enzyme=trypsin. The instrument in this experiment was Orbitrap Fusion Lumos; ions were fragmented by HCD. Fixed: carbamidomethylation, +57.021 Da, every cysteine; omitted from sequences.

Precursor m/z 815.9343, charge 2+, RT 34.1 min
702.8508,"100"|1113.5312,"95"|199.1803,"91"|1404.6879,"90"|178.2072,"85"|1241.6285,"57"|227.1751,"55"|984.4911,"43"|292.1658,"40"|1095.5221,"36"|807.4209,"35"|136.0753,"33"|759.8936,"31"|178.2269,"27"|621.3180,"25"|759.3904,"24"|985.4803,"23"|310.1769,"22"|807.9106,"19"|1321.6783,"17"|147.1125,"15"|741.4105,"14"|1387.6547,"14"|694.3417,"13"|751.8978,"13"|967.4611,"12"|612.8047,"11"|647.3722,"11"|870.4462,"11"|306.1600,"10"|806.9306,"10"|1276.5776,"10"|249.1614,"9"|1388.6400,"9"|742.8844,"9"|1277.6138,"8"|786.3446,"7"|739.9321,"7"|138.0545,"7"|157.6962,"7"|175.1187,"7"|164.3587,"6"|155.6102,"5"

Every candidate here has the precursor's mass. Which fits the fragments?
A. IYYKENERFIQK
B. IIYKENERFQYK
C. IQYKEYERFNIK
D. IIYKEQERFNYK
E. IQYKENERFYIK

B (IIYKENERFQYK). Ion types: b and y; matched: 3 for A, 15 for B, 3 for C, 13 for D and 3 for E.

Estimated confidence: 0.99
Fragment ions: y1 147.1125, y2 310.1769, y5 741.4105, y6 870.4462, y7 984.4911, y8 1113.5312, y9 1241.6285, y9(2+) 621.3180, y10 1404.6879, y10(2+) 702.8508, y11(2+) 759.3904, b2 227.1751, b5 647.3722, b10 1321.6783, b11(2+) 742.8844, y2-18 292.1658, y7-17 967.4611, y8-18 1095.5221, y9-17(2+) 612.8047, y10-17 1387.6547, y10-17(2+) 694.3417, a2 199.1803, precursor-18(2+) 806.9306, precursor-17(2+) 807.4209, Y immonium 136.0753, y11(2+) 13C 759.8936